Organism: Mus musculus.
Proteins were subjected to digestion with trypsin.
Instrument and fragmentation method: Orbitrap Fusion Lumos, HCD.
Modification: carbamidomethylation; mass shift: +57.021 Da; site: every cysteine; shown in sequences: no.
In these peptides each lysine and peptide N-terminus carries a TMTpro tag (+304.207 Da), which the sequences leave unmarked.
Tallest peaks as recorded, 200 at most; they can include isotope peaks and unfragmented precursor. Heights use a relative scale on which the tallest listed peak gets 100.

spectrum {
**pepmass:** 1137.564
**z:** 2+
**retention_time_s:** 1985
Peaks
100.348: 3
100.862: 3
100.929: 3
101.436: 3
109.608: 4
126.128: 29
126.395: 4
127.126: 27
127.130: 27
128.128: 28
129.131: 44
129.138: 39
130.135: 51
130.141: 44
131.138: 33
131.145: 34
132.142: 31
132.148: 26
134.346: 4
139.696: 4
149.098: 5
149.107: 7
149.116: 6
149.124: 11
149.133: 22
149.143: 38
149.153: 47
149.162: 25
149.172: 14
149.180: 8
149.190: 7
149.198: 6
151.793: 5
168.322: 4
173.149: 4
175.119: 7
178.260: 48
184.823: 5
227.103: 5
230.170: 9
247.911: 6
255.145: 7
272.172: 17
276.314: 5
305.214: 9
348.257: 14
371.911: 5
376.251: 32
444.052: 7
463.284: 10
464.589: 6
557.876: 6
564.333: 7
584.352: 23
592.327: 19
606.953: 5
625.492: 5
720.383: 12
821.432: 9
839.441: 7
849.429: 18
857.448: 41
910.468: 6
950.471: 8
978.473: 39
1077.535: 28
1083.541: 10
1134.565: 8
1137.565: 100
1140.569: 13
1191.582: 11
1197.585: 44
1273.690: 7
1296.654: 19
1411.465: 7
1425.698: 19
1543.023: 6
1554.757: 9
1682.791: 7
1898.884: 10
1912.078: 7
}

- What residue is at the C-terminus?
  Arginine (R).

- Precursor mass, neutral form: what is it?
  Subtract 1.00728 from the m/z and multiply the result by 2: 2273.113 Da.

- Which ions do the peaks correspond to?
  1137.57 = precursor(2+), 130.14 = tag reporter, 130.14 = tag reporter, 129.13 = tag reporter, 1197.59 = y12, 857.45 = y8, 129.14 = tag reporter, 978.47 = b6, 131.15 = tag reporter, 131.14 = tag reporter, 376.25 = b1, 132.14 = tag reporter, 126.13 = tag reporter, 128.13 = tag reporter, 1077.54 = b7, 127.13 = tag reporter, 127.13 = tag reporter, 132.15 = tag reporter, 584.35 = y5, 592.33 = b3, 1296.65 = y13, 1425.70 = y14, 849.43 = b5, 272.17 = y2, 348.26 = a1, 1140.57 = y11, 720.38 = b4, 1191.58 = b9, 1898.88 = y18, 1083.54 = y10, 463.28 = b2, 305.21 = cleaved tag, 821.43 = a5, 950.47 = a6, 1134.57 = b8, 175.12 = y1, 839.44 = y8-H2O, 564.33 = a3, 1682.79 = y16, 255.15 = y2-NH3, 227.10 = internal PE

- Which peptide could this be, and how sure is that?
    ASEQEEVGGPEGSEALQPR (99%)

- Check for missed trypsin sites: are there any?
  The peptide contains none.